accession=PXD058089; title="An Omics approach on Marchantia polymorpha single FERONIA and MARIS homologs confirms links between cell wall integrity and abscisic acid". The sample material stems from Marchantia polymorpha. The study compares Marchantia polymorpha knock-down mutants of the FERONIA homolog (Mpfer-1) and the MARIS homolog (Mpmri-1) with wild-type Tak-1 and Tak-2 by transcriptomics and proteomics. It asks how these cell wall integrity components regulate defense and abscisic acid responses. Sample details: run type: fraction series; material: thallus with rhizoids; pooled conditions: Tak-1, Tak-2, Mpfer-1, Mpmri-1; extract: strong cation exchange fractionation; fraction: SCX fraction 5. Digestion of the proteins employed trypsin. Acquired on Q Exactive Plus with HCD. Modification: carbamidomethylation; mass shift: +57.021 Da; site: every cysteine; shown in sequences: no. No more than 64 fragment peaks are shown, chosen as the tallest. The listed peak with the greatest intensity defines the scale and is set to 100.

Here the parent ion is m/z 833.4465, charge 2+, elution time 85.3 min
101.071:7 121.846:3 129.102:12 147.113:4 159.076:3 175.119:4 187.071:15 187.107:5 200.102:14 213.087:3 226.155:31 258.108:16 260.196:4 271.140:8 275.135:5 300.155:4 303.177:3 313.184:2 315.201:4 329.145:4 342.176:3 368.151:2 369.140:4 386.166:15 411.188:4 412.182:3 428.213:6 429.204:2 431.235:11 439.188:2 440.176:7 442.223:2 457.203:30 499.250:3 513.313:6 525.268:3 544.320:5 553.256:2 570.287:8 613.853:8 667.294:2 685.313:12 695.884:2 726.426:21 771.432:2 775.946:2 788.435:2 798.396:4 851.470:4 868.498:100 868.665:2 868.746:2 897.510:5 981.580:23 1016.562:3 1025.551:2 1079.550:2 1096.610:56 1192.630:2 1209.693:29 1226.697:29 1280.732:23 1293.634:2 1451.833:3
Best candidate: DAAQAIDIPNLIQQR (99%)
Chemical formula: C71H120N22O24
Monoisotopic mass: 1664.8846 Da
Precursor mass error: -3.7 ppm
Residues whose order the peaks leave open: D1-A2, P9-L11
Fragment assignments:
101.07  Imm-Q
159.08  a2
175.12  y1
187.07  b2
200.10  AQ internal
258.11  b3
271.14  AAQ internal
300.16  AID internal
303.18  y2
313.18  QAI internal
342.18  AAQA internal
369.14  b4-NH3
386.17  b4
428.21  QAID internal
431.24  y3
440.18  b5-NH3
457.20  b5
544.32  y4
553.26  b6-NH3
570.29  b6
685.31  b7
798.40  b8
851.47  y7-NH3
868.50  y7
981.58  y8
1096.61  y9
1209.69  y10
1280.73  y11